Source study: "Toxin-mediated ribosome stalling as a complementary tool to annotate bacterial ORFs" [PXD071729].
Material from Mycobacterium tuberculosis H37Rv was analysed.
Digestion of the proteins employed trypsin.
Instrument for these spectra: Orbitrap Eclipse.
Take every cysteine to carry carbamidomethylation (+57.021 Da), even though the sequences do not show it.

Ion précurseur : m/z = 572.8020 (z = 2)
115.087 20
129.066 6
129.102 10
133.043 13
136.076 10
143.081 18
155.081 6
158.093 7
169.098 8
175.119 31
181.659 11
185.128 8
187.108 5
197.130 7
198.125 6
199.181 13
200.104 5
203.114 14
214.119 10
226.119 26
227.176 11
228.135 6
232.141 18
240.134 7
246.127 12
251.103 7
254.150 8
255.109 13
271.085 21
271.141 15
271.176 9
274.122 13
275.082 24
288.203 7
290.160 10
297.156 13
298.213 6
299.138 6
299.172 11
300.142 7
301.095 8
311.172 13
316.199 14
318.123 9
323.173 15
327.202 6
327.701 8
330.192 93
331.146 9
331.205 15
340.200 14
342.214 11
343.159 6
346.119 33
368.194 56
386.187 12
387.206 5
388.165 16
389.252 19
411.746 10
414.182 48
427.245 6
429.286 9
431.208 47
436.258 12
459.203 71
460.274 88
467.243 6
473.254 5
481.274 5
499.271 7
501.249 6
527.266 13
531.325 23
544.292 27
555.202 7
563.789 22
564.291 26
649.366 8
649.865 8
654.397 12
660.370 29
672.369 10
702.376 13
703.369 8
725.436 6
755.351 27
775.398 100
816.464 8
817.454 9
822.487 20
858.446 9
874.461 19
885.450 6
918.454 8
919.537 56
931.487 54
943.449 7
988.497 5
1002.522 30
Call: AAAGVDESLVGR
Chance of being right: 99%
PTMs: none
Formula: C47H81N15O18
Theoretical neutral mass: 1143.5884 Da
Mass error: +0.9 ppm
Share of listed intensity explained: 27%
Source protein: Aspartate-semialdehyde dehydrogenase (asd, P9WNX5)
Species: Mycobacterium tuberculosis
Precursor neutral mass: 1143.589 Da
Peak assignments: 175.119 is y1; 232.141 is y2; 331.205 is y3; 531.325 is y5; 660.370 is y6; 775.398 is y7; 874.461 is y8; 931.487 is y9; 1002.522 is y10; 143.081 is b2; 214.119 is b3; 271.141 is b4; 158.093 is y1-NH3; 115.087 is a2; 563.789 is parent-H2O(2+); 564.291 is parent-NH3(2+); 200.104 is internal-AAG; 228.135 is internal-AGV; 299.172 is internal-AAGV; 343.159 is internal-AGVD